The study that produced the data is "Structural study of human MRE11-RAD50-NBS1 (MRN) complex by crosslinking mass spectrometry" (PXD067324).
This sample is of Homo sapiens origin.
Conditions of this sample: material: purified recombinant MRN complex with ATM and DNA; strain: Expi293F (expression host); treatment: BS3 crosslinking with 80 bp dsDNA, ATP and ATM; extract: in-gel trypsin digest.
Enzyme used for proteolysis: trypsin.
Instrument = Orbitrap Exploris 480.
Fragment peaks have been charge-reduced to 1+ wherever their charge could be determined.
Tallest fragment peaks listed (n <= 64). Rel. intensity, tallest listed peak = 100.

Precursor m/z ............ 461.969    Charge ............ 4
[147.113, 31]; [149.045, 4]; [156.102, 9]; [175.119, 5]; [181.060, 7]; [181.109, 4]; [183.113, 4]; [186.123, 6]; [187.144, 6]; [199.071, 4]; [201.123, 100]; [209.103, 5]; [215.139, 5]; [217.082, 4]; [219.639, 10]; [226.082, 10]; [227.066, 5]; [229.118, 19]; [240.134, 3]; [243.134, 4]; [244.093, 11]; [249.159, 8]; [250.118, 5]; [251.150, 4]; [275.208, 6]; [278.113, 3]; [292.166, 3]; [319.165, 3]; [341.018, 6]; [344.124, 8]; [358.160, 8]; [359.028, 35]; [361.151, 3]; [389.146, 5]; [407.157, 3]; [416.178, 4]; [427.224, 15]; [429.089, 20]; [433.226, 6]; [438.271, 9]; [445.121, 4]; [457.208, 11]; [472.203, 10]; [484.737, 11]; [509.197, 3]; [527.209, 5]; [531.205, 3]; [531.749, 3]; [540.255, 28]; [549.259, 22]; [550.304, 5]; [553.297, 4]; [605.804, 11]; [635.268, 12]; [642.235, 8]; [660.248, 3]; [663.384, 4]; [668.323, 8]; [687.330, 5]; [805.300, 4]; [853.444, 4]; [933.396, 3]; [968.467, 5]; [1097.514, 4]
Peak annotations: 147.11 y1, 186.12 int(GK), 201.12 a2, 215.14 int(IE-CO), 219.64 y3²⁺, 226.08 int(EN-H2O), 229.12 b2, 243.13 int(IE), 244.09 int(EN), 250.12 int(NY-CO), 275.21 y2, 278.11 int(NY), 292.17 int(YK), 358.16 b3, 389.15 int(ENY-H2O), 407.16 int(ENY), 416.18 int(DGKD), 427.22 y7²⁺, 438.27 y3, 472.20 b4, 484.74 y8²⁺, 540.26 y9-H2O²⁺, 549.26 y9²⁺, 553.30 y4, 605.80 y10²⁺, 635.27 b5, 668.32 y5, 687.33 y11²⁺, 853.44 y7, 968.47 y8, 1097.51 y9
Possible sequences:
  DIENYIQ(deam)DGKDDYKK - 99%
Elemental formula: C80H121N19O31 | Calculated monoisotopic mass: 1843.8476 Da | Matched intensity: 64% | Bond coverage: 12 of 14 | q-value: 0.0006 | Protein: DNA repair protein RAD50 (RAD50, Q92878) | Residues: 960-974 | Species: Homo sapiens | Measured neutral mass: 1843.847 Da | Residues whose order the peaks leave open: D1-I2, G9-K10